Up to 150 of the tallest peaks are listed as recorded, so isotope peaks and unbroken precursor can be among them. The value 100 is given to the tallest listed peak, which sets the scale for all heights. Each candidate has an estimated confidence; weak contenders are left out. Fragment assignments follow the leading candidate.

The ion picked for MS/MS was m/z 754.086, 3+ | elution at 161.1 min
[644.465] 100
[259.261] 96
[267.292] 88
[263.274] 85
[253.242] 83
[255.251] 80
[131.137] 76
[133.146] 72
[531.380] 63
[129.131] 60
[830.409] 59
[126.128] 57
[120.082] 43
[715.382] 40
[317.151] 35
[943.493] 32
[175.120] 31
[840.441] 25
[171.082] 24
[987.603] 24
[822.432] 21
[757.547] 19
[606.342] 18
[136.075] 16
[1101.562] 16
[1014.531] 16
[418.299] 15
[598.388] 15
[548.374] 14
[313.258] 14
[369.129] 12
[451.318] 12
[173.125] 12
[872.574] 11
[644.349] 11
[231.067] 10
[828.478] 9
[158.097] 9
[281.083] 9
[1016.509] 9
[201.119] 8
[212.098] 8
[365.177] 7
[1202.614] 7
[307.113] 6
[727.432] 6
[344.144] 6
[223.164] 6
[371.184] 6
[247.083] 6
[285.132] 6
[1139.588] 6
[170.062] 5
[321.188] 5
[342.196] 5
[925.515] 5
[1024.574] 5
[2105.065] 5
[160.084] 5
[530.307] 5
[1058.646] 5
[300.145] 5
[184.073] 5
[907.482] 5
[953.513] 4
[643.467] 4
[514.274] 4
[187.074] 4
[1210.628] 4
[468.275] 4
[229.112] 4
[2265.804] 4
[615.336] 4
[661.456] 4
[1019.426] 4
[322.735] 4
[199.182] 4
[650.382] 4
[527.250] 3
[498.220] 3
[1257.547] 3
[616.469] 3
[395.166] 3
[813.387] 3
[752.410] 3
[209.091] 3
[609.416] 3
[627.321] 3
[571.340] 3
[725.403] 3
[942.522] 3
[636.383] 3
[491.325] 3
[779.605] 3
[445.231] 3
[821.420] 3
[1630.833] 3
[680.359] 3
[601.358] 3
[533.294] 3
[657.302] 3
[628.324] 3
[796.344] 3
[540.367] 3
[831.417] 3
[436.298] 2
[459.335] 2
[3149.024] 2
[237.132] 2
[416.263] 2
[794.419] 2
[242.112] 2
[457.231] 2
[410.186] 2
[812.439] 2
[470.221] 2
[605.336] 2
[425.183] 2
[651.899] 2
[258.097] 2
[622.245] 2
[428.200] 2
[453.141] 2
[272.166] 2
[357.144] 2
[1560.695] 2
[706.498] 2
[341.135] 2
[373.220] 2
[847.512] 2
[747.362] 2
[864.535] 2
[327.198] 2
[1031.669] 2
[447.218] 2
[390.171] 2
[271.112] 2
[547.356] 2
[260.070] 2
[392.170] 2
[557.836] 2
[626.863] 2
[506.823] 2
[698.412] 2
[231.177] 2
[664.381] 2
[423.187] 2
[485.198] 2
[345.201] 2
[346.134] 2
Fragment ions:
y1: 175.120
y3: 416.263
y4: 530.307
y5: 644.349
y6: 715.382
y7: 830.409
y8: 943.493
y9: 1014.531
y10: 1101.562
y11: 1202.614
b1: 418.299
b2: 531.380
b3: 644.465
b4: 757.547
b5: 872.574
b6: 987.603
b7: 1058.646
y5-NH3: 627.321
y7-NH3: 813.387
a3: 616.469
internal-LDD: 344.144
internal-ILDD: 457.231
reporter: 126.128
reporter: 129.131
reporter: 131.137
reporter: 133.146
y7 isotope: 831.417
Matches:
#1 (+304.21)-LLILDDATSALDANNQLR, probability 0.99
Modified residues: a TMTpro tag on the N-terminus
Formula: C91[13C]7H167N25[15N]2O33
Matched intensity: 41%
Bonds covered: 16 of 17
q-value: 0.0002
Measured neutral mass: 2259.236 Da
Residues the ladder does not order: Q16-L17

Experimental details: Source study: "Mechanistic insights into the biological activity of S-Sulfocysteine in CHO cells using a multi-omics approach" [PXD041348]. The sample was obtained from Cricetulus griseus. Cell pellets lysed in RIPA, reduced/alkylated, on-bead trypsin digestion (KingFisher), TMTpro 16plex labeling, mixed, high-pH reversed-phase fractionation; nanoLC on Aurora C18 column with timsTOF Pro in DDA-PASEF positive mode. Experimental condition: run type: fraction series; strain: CHO-K1 GS; material: cells; extract: tryptic peptides, high pH reversed-phase fraction; fraction: fraction 3. Proteolysis: trypsin. Spectra from timsTOF Pro.